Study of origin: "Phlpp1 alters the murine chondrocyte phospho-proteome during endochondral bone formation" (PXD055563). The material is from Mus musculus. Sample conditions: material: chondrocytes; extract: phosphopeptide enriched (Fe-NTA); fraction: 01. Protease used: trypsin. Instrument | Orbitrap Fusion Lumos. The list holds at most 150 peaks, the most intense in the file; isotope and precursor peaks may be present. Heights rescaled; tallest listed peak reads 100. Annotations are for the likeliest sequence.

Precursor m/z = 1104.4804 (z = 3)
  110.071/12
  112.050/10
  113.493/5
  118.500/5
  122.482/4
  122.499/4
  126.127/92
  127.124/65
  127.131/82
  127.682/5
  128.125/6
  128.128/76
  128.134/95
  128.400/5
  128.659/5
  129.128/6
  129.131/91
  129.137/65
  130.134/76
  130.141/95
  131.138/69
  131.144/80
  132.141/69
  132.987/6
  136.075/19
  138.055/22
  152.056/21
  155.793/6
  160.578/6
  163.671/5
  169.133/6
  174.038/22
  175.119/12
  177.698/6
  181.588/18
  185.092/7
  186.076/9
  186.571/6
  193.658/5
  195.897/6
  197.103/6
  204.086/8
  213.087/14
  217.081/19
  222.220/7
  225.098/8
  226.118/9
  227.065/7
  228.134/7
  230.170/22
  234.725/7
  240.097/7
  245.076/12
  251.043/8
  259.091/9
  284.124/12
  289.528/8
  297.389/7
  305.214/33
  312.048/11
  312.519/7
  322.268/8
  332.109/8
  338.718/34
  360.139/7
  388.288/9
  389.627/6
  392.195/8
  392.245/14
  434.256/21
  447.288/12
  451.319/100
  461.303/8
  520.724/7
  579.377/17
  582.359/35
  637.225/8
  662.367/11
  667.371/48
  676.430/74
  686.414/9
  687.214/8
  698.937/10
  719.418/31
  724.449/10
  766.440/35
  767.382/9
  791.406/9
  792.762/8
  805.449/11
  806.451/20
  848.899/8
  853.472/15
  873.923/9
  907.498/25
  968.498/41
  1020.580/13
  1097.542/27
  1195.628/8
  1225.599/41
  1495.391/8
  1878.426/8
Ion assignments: 451.319 y(1), 128.134 tag reporter, 130.141 tag reporter, 126.127 tag reporter, 129.131 tag reporter, 127.131 tag reporter, 131.144 tag reporter, 128.128 tag reporter, 130.134 tag reporter, 132.141 tag reporter, 131.138 tag reporter, 127.124 tag reporter, 129.137 tag reporter, 667.371 b(3), 968.498 b(6), 1225.599 b(8), 582.359 y(2), 766.440 b(4), 305.214 intact tag, 719.418 y(3), 1097.542 b(7), 907.498 y(5), 806.451 y(4), 136.075 imm Y, 853.472 b(5), 392.245 b(1), 1020.580 y(6), 284.124 internal-PDA, 110.071 imm H, 767.382 y(11)-H3PO4²⁺, 332.109 internal-SDE, 129.128 tag reporter, 128.125 tag reporter
Shortlist:
* (+304.21)-SFQVSDEQY(+79.97)PDAT(+79.97)DEDLTSHMK(+304.21) (very high)
Modifications: a TMTpro tag on the N-terminus, phosphorylation on Y9, phosphorylation on T13 and a TMTpro tag on K22
Chemical formula: C123[13C]14H211N29[15N]4O55P2S
Monoisotopic mass: 3310.4275 Da
Cleavages seen: 13 of 21
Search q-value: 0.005
Protein match: Osteopontin (Spp1, P10923)
Residues: 158-179
Taxon: Mus musculus
Precursor neutral mass: 3310.419 Da
Residues whose order the peaks leave open: F2-Q3, Y9-D16